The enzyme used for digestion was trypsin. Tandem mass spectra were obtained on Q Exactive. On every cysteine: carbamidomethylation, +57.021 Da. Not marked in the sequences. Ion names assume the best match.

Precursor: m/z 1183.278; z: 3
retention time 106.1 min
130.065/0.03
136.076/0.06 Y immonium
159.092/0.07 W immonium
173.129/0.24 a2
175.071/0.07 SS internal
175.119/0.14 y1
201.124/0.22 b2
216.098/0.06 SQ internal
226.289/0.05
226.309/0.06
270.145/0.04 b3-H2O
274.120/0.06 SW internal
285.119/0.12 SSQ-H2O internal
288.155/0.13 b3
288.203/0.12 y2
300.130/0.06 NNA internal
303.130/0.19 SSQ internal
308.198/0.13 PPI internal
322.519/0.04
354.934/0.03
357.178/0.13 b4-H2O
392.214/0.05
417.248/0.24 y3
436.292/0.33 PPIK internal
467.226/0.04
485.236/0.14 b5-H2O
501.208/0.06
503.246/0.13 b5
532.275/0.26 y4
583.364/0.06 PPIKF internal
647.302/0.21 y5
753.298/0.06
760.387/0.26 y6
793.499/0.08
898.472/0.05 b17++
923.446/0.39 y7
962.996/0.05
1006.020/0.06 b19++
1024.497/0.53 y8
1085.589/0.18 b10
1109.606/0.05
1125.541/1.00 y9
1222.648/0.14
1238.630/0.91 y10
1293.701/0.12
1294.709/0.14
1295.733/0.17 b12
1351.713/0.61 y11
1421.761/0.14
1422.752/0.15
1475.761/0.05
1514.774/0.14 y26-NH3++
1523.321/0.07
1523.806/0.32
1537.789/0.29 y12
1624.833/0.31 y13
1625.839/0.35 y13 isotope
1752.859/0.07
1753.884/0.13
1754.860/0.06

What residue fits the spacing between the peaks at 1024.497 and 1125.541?
The spacing of 101.044 matches threonine (T), whose residue mass is 101.048.

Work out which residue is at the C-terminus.
Arginine (R).

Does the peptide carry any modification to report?
No, there is none to report.

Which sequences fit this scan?
SISSQPPIKFPISNNNAQSWLLTTYLDDELR - 99%

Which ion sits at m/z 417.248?
Peak at m/z 417.248, assigned y3: the last 3 residues (ELR), charge 1+.

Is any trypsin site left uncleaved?
1 altogether: after K9.